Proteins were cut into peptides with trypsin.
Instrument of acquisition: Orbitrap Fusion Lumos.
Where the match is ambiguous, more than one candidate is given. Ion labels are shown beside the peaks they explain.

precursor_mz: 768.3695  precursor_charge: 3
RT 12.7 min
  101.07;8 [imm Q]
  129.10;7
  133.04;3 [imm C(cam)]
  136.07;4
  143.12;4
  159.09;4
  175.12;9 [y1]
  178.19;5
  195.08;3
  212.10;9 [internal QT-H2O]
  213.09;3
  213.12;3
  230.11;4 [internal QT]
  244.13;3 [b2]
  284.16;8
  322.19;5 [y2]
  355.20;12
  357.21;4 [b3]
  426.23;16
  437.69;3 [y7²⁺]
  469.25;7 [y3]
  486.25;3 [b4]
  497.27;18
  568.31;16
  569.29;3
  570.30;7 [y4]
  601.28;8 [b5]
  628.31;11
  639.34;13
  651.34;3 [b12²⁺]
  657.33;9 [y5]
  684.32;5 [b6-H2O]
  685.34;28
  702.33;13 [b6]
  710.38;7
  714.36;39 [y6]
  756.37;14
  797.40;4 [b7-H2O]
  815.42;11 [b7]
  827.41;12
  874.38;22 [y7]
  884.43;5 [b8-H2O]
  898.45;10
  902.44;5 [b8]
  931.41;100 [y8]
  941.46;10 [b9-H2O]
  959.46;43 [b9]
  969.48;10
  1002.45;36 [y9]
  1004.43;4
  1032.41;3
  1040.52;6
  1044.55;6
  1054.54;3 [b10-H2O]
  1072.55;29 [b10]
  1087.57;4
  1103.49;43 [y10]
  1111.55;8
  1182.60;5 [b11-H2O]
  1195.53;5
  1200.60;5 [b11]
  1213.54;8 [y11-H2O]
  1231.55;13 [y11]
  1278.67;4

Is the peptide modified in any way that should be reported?
Yes (carbamidomethylation on C15).

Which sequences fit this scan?
KDIEDTLSGIQTAGC(+57.02)GSTFFR
Chance of being right: 99%

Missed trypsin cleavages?
Missed cleavage count: 1; located after K1.

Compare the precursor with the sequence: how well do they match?
The m/z should be 768.3706 in theory, so the error is -1.4 ppm.

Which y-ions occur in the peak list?
y1, y2, y3, y4, y5, y6, y7, y8, y9, y10 and y11.